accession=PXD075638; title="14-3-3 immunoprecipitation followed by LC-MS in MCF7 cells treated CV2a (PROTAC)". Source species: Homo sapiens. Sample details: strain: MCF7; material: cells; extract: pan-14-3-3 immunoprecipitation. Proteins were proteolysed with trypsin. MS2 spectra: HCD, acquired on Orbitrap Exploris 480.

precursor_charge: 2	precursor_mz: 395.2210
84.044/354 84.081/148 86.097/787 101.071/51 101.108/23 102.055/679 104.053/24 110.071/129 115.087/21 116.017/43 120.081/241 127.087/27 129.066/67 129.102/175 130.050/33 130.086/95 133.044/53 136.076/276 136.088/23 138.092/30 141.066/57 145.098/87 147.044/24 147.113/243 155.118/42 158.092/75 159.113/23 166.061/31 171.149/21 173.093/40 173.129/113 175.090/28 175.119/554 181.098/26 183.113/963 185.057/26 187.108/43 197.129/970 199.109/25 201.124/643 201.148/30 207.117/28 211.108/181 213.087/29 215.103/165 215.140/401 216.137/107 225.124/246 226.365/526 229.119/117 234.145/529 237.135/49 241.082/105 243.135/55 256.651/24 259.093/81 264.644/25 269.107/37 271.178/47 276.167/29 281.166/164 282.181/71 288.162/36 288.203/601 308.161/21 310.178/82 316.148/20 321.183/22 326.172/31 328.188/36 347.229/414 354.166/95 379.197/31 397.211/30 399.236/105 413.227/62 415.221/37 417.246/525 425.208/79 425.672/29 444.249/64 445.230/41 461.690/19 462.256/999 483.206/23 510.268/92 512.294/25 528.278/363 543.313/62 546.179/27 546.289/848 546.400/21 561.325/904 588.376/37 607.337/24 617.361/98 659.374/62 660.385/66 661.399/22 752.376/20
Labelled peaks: y1 +K 147.113, y2 +S 234.145, y3 +L 347.229, y4 +D 462.256, y5 +V 561.325, y5^2+ 281.166, b2 +EV 229.119, b3 +V 328.188, y1-H2O 129.102, y1-NH3 130.086, y2-H2O 216.137, y4-H2O 444.249, y4-NH3 445.230, y5-H2O 543.313, b2-H2O 211.108, b3-H2O 310.178, b4-H2O 425.208, a1 102.055, a2 201.124, internal DLS 316.148, internal VDLS 415.221, immonium E-H2O 84.044, immonium K-NH3 84.081, immonium L/I 86.097, immonium K 101.108
Peptide call: EVVDLSK, 0.99
Chemical formula: C34H60N8O13 | Theoretical neutral mass: 788.4280 Da | Precursor error: -0.7 ppm | Explained intensity: 43% | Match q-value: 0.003 | From protein: Uveal autoantigen with coiled-coil domains and ankyrin repeats (UACA, Q9BZF9) | Residues: 1222-1228 | Organism: Homo sapiens | Observed mass: 788.427 Da | Order not fixed by the main ion series: E1-V2